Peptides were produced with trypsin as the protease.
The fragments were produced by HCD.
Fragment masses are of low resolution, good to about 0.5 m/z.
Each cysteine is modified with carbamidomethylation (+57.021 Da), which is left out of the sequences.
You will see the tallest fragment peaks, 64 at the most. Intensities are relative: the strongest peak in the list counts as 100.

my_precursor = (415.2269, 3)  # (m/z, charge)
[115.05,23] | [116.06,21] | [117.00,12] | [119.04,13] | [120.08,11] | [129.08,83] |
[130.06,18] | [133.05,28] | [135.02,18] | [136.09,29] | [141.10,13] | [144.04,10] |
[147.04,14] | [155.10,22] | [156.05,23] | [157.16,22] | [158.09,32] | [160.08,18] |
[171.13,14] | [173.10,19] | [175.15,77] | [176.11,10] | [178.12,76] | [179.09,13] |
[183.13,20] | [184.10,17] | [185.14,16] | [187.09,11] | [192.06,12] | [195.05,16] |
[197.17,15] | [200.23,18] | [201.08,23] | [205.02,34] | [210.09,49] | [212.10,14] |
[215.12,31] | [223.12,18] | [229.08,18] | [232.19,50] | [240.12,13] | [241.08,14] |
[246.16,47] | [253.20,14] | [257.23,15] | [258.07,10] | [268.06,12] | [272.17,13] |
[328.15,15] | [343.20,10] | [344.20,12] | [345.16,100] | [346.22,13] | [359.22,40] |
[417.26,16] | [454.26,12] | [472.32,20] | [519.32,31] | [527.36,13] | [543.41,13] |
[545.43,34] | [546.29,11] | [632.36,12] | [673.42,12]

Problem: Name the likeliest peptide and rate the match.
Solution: KVDEVGAEALGR
Est. probability: 99%
Lower-ranked matches: none

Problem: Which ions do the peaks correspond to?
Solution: y1 at 175.15 | y2 at 232.19 | y3 at 345.16 | y5 at 545.43 | y7 at 673.42 | b3 at 343.20 | b4 at 472.32 | y5-H2O at 527.36 | b4-H2O at 454.26 | a2 at 200.23 | y5+i at 546.29

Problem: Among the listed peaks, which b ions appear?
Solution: b3 and b4.